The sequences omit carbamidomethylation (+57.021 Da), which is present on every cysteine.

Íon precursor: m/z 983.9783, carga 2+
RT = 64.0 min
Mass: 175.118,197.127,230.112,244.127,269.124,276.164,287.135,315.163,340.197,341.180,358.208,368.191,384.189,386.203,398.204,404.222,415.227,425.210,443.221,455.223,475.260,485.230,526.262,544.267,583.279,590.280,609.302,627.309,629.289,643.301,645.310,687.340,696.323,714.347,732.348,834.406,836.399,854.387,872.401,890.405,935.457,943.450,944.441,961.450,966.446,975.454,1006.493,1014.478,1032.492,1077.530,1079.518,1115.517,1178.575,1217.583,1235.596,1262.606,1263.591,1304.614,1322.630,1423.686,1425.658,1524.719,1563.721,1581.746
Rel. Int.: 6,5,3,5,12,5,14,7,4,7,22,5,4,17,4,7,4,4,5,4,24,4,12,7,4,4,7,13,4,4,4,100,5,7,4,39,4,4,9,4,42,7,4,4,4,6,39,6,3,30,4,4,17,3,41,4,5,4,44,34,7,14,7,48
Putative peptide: AASGVGTTSGTAATFPDAQTR [firm]
Modified residues: none
Elemental formula: C81H131N25O32
Precursor mass error: +1.4 ppm
Explained intensity: 90%
Explained peaks:
687.340	y6
1581.746	y16
1322.630	y13
935.457	y8
1235.596	y12
1006.493	y9
834.406	y7
1423.686	y14
1077.530	y10
475.260	y4
358.208	a5
386.203	b5
1178.575	y11
287.135	b4
1524.719	y15
627.309	b8-H2O
526.262	b7-H2O
269.124	b4-H2O
872.401	b11-H2O
943.450	b12-H2O
714.347	b9-H2O
609.302	y12-H2O^2+
315.163	int ASGV
544.267	b7
404.222	y3
1563.721	b18
975.454	prec-NH3^2+
1014.478	b13-H2O
175.118	y1
443.221	b6
276.164	y2
368.191	b5-H2O
244.127	int SGV
590.280	y5
1115.517	b14-H2O
890.405	b11
425.210	b6-H2O
645.310	b8
1304.614	y13-H2O
415.227	a6
1262.606	b15-H2O
961.450	b12
732.348	b9
1032.492	b13
1217.583	y12-H2O
230.112	b3

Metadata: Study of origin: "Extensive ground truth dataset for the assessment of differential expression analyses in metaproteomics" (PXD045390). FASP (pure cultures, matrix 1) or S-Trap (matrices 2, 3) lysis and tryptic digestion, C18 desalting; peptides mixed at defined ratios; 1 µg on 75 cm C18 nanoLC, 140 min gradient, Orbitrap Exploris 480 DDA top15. The digesting enzyme was trypsin. Fragment spectra were generated by HCD and measured on Orbitrap Exploris 480.